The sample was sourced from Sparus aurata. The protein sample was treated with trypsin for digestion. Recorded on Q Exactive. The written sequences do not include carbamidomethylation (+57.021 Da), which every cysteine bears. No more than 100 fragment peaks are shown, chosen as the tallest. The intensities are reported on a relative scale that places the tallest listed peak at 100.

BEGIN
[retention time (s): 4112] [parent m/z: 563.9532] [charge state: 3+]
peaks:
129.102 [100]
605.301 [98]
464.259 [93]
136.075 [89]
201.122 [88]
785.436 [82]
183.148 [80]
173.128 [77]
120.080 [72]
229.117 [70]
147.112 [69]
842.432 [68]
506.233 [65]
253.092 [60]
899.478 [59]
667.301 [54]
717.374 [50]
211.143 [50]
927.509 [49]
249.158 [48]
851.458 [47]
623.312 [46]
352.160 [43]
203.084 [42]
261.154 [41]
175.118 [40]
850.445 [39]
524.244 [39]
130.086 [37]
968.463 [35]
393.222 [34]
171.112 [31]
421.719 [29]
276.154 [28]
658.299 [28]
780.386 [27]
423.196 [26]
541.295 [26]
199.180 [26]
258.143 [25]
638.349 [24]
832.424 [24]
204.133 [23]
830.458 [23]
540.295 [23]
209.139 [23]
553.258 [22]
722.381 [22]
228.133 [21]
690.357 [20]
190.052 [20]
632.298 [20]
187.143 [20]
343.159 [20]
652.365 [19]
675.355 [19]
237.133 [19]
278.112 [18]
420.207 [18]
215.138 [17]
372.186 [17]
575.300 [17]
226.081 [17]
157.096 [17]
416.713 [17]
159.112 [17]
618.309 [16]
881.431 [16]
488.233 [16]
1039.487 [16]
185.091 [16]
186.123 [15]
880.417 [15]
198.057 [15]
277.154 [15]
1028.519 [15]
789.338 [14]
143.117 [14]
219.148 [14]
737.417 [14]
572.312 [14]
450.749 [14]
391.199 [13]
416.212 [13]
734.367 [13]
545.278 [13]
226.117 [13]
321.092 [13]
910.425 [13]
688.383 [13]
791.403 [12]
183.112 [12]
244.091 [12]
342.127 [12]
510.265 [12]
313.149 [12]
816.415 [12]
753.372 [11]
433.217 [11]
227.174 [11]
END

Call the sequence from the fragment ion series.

The precursor appears at m/z 563.9532 with charge 3+; its neutral mass is 1688.838 Da.

With water plus a proton (19.018) as the starting point, the y ladder from the C-terminus reads:
y1 147.112: +128.094 = K
y2 261.154: +114.042 = N
y4 553.258: +292.104 = a gap, perhaps E + Y
y5 667.301: +114.043 = N
y6 780.386: +113.085 = L/I
y7 881.431: +101.045 = T
y8 968.463: +87.032 = S
Subtracting the last y ion from MH+: 721.38 = a gap, left open

b ladder (N-terminus first), start = proton (1.007):
b2 253.092: +252.085 = a gap, perhaps D + H
b3 352.160: +99.068 = V
b4 423.196: +71.036 = A
b5 524.244: +101.048 = T
b6 623.312: +99.068 = V
b7 722.381: +99.069 = V

Putting the steps together: <gap 252.085>VATVVSTLN<gap 292.104>NK. This is not a full sequence. Leu and Ile weigh the same, so both are written L.

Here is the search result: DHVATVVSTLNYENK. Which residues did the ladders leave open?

- DH: calculated 252.086, observed 252.085
- YE: calculated 292.106, observed 292.104
The peptide's calculated mass is 1688.837 Da.

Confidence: secure, 99%
Fragment ions:
- y1, 147.112
- y2, 261.154
- y4, 553.258
- y5, 667.301
- y6, 780.386
- y7, 881.431
- y8, 968.463
- b2, 253.092
- b3, 352.160
- b4, 423.196
- b5, 524.244
- b6, 623.312
- b7, 722.381
- y1-H2O, 129.102
- y1-NH3, 130.086
- y3-H2O, 372.186
- b5-H2O, 506.233
- b6-H2O, 605.301
- b8-H2O, 791.403
- int(STLN), 416.212
- imm Y, 136.075